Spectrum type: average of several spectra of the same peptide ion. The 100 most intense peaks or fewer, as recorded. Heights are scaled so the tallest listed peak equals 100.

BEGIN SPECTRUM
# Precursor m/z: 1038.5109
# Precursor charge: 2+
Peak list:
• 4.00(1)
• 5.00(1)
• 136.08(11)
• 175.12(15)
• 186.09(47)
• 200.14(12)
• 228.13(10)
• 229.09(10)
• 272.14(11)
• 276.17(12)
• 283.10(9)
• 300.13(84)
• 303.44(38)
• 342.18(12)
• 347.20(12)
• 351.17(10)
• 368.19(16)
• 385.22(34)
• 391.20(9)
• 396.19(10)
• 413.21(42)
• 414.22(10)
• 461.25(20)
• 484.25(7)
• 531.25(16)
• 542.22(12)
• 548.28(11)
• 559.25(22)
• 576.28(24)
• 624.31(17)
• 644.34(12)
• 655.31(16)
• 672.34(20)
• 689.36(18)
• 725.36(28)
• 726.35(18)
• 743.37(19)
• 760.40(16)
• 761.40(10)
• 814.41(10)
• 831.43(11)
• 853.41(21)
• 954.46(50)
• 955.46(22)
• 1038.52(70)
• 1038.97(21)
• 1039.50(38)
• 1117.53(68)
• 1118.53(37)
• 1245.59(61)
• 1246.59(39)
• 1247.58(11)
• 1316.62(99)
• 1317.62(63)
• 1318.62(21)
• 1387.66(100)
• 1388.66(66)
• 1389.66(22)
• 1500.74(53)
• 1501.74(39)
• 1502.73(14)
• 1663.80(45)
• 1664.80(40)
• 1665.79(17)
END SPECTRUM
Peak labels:
m/z 175.12: y1
m/z 276.17: y2
m/z 347.20: y3
m/z 461.25: y4
m/z 624.31: y5
m/z 725.36: y6
m/z 853.41: y7
m/z 954.46: y8
m/z 1117.53: y9
m/z 1245.59: y10
m/z 1316.62: y11
m/z 1387.66: y12
m/z 1500.74: y13
m/z 1663.80: y14
m/z 186.09: b2
m/z 300.13: b3
m/z 413.21: b4
m/z 576.28: b5
m/z 689.36: b6
m/z 760.40: b7
m/z 831.43: b8
m/z 283.10: b3-NH3
m/z 396.19: b4-NH3
m/z 672.34: b6-NH3
m/z 743.37: b7-NH3
m/z 814.41: b8-NH3
m/z 272.14: a3
m/z 385.22: a4
m/z 548.28: a5
m/z 1038.52: precursor 2+
m/z 200.14: int. NI-CO
m/z 228.13: int. NI
m/z 229.09: int. NN
m/z 342.18: int. NNI
m/z 391.20: int. NIY
m/z 136.08: immonium Y
m/z 414.22: b4 13C
m/z 726.35: y6 13C
m/z 761.40: b7 13C
m/z 955.46: y8 13C
m/z 1118.53: y9 13C
m/z 1246.59: y10 13C
m/z 1247.58: y10 13C2
m/z 1317.62: y11 13C
m/z 1318.62: y11 13C2
m/z 1388.66: y12 13C
m/z 1389.66: y12 13C2
m/z 1501.74: y13 13C
m/z 1502.73: y13 13C2
m/z 1664.80: y14 13C
m/z 1665.79: y14 13C2
Rank 1: ANNIYLAAQYTQTYNATR
Reliability: 0.99
PTMs: none | Calculated mass: 2075.0072 Da | Source protein: Outer membrane porin C (ompC, P06996) | Residues: 250-267 | Taxon: Escherichia coli | Order not shown by the fragments: A1-N2

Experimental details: The sample under study is from Escherichia coli. MS2 fragmentation method: HCD.